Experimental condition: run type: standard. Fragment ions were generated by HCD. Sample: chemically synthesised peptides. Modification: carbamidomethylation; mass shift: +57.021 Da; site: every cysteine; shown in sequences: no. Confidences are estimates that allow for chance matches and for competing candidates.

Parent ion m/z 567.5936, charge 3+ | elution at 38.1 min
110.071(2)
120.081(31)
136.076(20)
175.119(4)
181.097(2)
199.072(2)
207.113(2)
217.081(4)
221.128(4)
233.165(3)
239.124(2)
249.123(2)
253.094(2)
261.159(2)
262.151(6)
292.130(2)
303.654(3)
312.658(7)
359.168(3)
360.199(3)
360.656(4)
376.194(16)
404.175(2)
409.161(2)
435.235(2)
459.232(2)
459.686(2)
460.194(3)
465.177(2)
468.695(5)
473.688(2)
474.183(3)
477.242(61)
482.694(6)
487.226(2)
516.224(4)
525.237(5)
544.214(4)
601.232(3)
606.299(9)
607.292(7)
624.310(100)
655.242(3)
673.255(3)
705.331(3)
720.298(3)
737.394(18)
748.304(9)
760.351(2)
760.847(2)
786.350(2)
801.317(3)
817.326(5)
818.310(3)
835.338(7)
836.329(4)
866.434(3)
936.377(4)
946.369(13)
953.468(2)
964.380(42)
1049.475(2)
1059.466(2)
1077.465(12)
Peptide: YQDHGFSEIFTNSR (confident, 99%)
Share of listed intensity explained: 88%
Annotation:
110.071(2) [imm H]
120.081(31) [imm F]
136.076(20) [imm Y]
175.119(4) [y1]
181.097(2) [n/a]
199.072(2) [internal-SE-H2O]
207.113(2) [n/a]
217.081(4) [internal-SE]
221.128(4) [internal-FT-CO]
233.165(3) [internal-IF-CO]
239.124(2) [y4²⁺]
249.123(2) [internal-FT]
253.094(2) [internal-DH]
261.159(2) [internal-IF]
262.151(6) [y2]
292.130(2) [b2]
303.654(3) [y5-H2O²⁺]
312.658(7) [y5²⁺]
359.168(3) [y3-NH3]
360.199(3) [y6-H2O²⁺]
360.656(4) [n/a]
376.194(16) [y3]
404.175(2) [n/a]
409.161(2) [n/a]
435.235(2) [n/a]
459.232(2) [y4-H2O]
459.686(2) [n/a]
460.194(3) [n/a]
465.177(2) [n/a]
468.695(5) [n/a]
473.688(2) [b8-H2O²⁺]
474.183(3) [b8-NH3²⁺]
477.242(61) [y4]
482.694(6) [b8²⁺]
487.226(2) [n/a]
516.224(4) [a4]
525.237(5) [n/a]
544.214(4) [b4]
601.232(3) [b5]
606.299(9) [y5-H2O]
607.292(7) [n/a]
624.310(100) [y5]
655.242(3) [n/a]
673.255(3) [n/a]
705.331(3) [y12²⁺]
720.298(3) [n/a]
737.394(18) [y6]
748.304(9) [b6]
760.351(2) [y13-H2O²⁺]
760.847(2) [y13-NH3²⁺]
786.350(2) [n/a]
801.317(3) [n/a]
817.326(5) [b7-H2O]
818.310(3) [b7-NH3]
835.338(7) [b7]
836.329(4) [n/a]
866.434(3) [y7]
936.377(4) [n/a]
946.369(13) [b8-H2O]
953.468(2) [y8]
964.380(42) [b8]
1049.475(2) [a9]
1059.466(2) [n/a]
1077.465(12) [b9]